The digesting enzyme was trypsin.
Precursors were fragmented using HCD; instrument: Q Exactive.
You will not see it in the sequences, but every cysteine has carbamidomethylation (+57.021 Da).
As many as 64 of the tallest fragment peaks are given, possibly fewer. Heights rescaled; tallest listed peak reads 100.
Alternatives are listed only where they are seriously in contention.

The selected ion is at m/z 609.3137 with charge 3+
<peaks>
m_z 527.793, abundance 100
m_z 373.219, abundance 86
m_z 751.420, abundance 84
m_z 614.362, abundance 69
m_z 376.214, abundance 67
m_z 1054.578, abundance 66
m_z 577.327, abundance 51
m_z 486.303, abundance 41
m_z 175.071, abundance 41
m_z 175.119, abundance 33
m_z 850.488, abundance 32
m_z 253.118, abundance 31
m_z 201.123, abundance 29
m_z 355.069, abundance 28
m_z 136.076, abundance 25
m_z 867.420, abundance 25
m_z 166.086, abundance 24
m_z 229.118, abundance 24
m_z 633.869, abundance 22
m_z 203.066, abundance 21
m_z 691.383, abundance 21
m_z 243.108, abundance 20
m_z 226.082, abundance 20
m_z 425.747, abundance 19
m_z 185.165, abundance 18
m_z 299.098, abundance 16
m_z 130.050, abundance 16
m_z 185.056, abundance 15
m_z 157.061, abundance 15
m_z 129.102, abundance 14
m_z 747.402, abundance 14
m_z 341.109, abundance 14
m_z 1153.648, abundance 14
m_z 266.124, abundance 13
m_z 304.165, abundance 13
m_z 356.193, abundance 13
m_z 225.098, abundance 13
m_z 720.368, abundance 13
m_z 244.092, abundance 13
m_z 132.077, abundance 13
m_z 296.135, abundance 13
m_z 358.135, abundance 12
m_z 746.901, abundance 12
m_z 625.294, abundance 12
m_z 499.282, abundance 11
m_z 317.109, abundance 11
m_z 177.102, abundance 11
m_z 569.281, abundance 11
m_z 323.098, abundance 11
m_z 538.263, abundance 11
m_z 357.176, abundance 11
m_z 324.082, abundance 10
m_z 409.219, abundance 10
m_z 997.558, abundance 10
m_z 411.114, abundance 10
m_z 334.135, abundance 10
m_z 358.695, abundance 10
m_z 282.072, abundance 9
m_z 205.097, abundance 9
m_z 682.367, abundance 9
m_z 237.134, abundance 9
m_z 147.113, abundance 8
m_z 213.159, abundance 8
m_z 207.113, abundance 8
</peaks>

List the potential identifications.
DSNQDLVGFVHQIPTR
Match confidence: 0.99

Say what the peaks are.
175.071 is a2, 175.119 is y1, 177.102 is internal GF-CO, 185.056 is b2-H2O, 185.165 is internal LV-CO, 201.123 is internal DL-CO, 203.066 is b2, 205.097 is internal GF, 213.159 is internal LV, 229.118 is internal DL, 237.134 is internal VH, 243.108 is internal NQ, 244.092 is internal QD, 266.124 is internal HQ, 299.098 is b3-H2O, 304.165 is internal VGF, 317.109 is b3, 356.193 is y3-NH3, 357.176 is internal QDL, 358.135 is internal NQD, 373.219 is y3, 376.214 is y6²⁺, 425.747 is y7²⁺, 486.303 is y4, 499.282 is y8²⁺, 527.793 is y9²⁺, 577.327 is y10²⁺, 614.362 is y5, 633.869 is y11²⁺, 691.383 is y12²⁺, 746.901 is y13-NH3²⁺, 747.402 is y13-NH3²⁺+i, 751.420 is y6, 850.488 is y7, 997.558 is y8, 1054.578 is y9, 1153.648 is y10

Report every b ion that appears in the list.
b2 and b3.